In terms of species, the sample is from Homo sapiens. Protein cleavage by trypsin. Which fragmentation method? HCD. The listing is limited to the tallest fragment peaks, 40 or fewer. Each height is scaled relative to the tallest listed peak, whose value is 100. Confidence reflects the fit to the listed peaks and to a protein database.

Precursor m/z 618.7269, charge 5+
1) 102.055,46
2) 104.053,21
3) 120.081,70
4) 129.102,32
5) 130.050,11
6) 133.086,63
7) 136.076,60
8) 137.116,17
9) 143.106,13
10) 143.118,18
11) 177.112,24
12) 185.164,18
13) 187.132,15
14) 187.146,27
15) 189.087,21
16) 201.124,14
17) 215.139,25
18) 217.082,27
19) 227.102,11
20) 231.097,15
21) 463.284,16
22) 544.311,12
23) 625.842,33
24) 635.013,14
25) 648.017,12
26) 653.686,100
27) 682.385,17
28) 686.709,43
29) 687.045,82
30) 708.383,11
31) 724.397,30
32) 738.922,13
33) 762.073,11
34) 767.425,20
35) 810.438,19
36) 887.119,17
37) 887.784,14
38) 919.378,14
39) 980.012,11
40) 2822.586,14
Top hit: SETITEEELVGLMNKFVEDTKKGVHQK
P(correct): 90%
PTMs: none; Molecular formula: C134H221N35O46S; Calculated monoisotopic mass: 3088.5751 Da; Mass error: +7.5 ppm; Explained intensity: 62%; Backbone bonds with an ion: 9 of 26; Protein's organism: Homo sapiens; Residues the ladder does not order: S1-E2, T3-I4, T5-E6, G11-K15, F16-D19, T20-K27
Labelled peaks: {"y8^2": 463.28, "y12^2": 708.38, "y17^2": 980.01, "y17^3": 653.69, "y18^3": 686.71, "y19^3": 724.40, "y20^3": 767.43, "y21^3": 810.44, "y23^3": 887.12, "b2": 217.08, "b8": 919.38, "y1-18": 129.10, "y11-18^2": 625.84, "a2": 189.09, "int. TI": 215.14, "int. ET": 231.10, "immonium E": 102.06, "immonium M": 104.05, "immonium F": 120.08, "y18^3 13C": 687.05}